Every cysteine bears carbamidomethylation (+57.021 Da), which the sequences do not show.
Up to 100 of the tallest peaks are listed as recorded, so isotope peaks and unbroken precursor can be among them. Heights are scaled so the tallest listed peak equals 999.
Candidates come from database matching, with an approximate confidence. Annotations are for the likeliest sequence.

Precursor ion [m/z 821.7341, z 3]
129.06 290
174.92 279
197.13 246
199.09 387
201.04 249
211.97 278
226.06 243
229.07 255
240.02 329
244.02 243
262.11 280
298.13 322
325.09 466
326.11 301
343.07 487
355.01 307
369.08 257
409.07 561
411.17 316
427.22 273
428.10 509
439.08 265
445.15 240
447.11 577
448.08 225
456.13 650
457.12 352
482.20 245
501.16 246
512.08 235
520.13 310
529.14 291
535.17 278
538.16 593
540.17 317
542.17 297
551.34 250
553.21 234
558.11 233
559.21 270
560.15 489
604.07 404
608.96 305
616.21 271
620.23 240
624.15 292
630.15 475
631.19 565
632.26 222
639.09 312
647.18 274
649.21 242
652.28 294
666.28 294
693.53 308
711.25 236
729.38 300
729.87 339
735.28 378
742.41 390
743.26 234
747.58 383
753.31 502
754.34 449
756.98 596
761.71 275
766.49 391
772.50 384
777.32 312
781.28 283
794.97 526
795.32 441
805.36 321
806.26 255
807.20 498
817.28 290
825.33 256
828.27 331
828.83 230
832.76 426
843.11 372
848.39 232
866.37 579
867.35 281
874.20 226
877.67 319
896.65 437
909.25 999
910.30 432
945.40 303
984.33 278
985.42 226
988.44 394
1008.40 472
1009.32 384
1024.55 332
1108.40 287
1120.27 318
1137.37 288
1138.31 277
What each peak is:
- 129.06: y1-H2O
- 201.04: a2
- 229.07: b2
- 244.02: y2-H2O
- 262.11: y2
- 325.09: b3-H2O
- 343.07: b3
- 409.07: y3
- 439.08: b4-NH3
- 456.13: b4
- 535.17: b5-H2O
- 538.16: y4
- 553.21: b5
- 649.21: y5-NH3
- 652.28: b6
- 666.28: y5
- 753.31: b7
- 795.32: y6
- 848.39: b8-H2O
- 866.37: b8
- 867.35: b8 isotope
- 909.25: y7
- 910.30: y7 isotope
- 1008.40: y8
- 1009.32: y8 isotope
- 1137.37: y9
Match: MPNIPVTIFANQEVNEQEFDK
Confidence in the match: almost certain, 99%
Mods: none; Molecular formula: C109H167N27O36S; Theoretical neutral mass: 2462.1788 Da; Mass error: +0.7 ppm; Matched intensity: 30%; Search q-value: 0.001; Protein: Nucleotide-diphospho-sugar transferase domain-containing protein (Tery_1488, Q115P8)

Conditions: Organism(s): Trichodesmium erythraeum IMS101. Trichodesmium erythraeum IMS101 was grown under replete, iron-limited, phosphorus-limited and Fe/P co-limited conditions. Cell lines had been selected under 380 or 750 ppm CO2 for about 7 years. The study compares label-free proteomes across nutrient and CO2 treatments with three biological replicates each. Experimental condition: strain: IMS101. Digestion enzyme: trypsin. Spectrometer: Orbitrap Fusion. MS2 resolution: low (0.5 m/z tolerance).